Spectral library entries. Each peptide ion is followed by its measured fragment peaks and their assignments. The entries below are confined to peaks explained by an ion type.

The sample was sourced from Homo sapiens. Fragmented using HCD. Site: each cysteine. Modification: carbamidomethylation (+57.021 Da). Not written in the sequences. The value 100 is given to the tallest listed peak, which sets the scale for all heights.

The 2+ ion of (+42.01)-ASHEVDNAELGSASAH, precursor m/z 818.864
110.072 / 64 imm(H)
156.077 / 100 y1
197.103 / 5 int(SH-28)
225.098 / 6 int(SH)
227.114 / 21 y2
267.108 / 4 int(HE)
310.151 / 14 a3
314.146 / 21 y3
320.135 / 12 b3-18
338.146 / 38 b3
354.141 / 8 int(SHE)
385.183 / 11 y4
439.195 / 11 a4
467.189 / 70 b4
472.216 / 10 y5
529.237 / 20 y6
566.257 / 24 b5
642.321 / 18 y7
681.283 / 18 b6
718.824 / 18 y14^2
762.339 / 10 y15^2
771.361 / 10 y8
795.327 / 12 b7
809.860 / 18 prec-18^2
810.355 / 22 prec-17^2
842.399 / 10 y9
866.365 / 18 b8
956.442 / 16 y10
995.407 / 33 b9
1071.471 / 31 y11
1108.490 / 13 b10
1165.520 / 7 b11
1170.538 / 35 y12
1252.540 / 5 b12
1281.575 / 9 y13-18
1282.559 / 5 y13-17
1299.582 / 25 y13
1305.565 / 4 b13-18
1392.601 / 6 b14-18
1410.615 / 5 b14
1463.638 / 9 b15-18
1481.646 / 9 b15
Confidence: 0.99

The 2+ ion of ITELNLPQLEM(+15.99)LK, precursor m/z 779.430
129.102 / 3 y1-18
147.113 / 4 y1
187.144 / 5 a2
197.129 / 19 b2-18
215.139 / 11 b2
225.123 / 3 int(EL-18)
228.134 / 5 int(LN)
231.097 / 5 int(TE)
243.133 / 4 int(EL)
260.196 / 3 y2
326.171 / 21 b3-18
341.218 / 6 int(LNL)
344.182 / 16 b3
407.232 / 10 y3
457.267 / 6 b4
458.222 / 3 int(TELN)
518.263 / 3 y4-18
536.274 / 11 y4
553.298 / 9 b5-18
554.284 / 13 b5-17
571.308 / 13 b5
649.357 / 10 y5
656.399 / 3 a6
666.381 / 6 b6-18
667.367 / 8 b6-17
684.393 / 13 b6
810.473 / 22 y7-64
856.463 / 4 y7-18
874.470 / 100 y7
923.552 / 3 y8-64
987.552 / 17 y8
1101.596 / 18 y9
1214.683 / 6 y10
Confidence: 0.99

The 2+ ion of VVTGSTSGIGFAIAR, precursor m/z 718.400
159.076 / 8 int(TG)
171.149 / 65 a2
175.120 / 6 y1
199.144 / 36 b2
201.124 / 7 int(VT)
246.108 / 8 int(TGS)
246.156 / 8 y2
258.145 / 5 int(VTG)
276.135 / 7 int(GFA)
339.203 / 8 b4-18
577.347 / 10 y5
610.326 / 7 y13-18^2
634.368 / 94 y6
709.393 / 7 prec-18^2
747.452 / 11 y7
804.470 / 71 y8
891.506 / 76 y9
992.551 / 44 y10
1079.586 / 35 y11
1136.601 / 40 y12
1237.648 / 100 y13
Confidence: 0.99

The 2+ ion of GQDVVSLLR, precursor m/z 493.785
158.092 / 7 a2
169.061 / 29 b2-17
175.119 / 26 y1
186.087 / 37 b2
187.107 / 8 int(VS)
201.122 / 2 int(SL)
215.103 / 6 int(DV)
244.091 / 2 int(QD)
271.176 / 8 y2-17
284.088 / 30 b3-17
288.202 / 6 y2
301.114 / 34 b3
372.187 / 5 a4
383.152 / 4 b4-17
400.183 / 5 b4
401.286 / 8 y3
456.271 / 2 y8-18^2
471.294 / 2 y4-17
488.319 / 56 y4
587.387 / 90 y5
686.454 / 45 y6
801.482 / 100 y7
Confidence: 0.99

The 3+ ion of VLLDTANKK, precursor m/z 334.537
129.102 / 11 y1-18
130.086 / 7 y1-17
185.164 / 50 a2
275.206 / 9 y2
389.248 / 13 y3
395.226 / 33 y7^2
460.286 / 10 y4
561.336 / 49 y5
676.362 / 100 y6
789.435 / 12 y7
Confidence: 0.99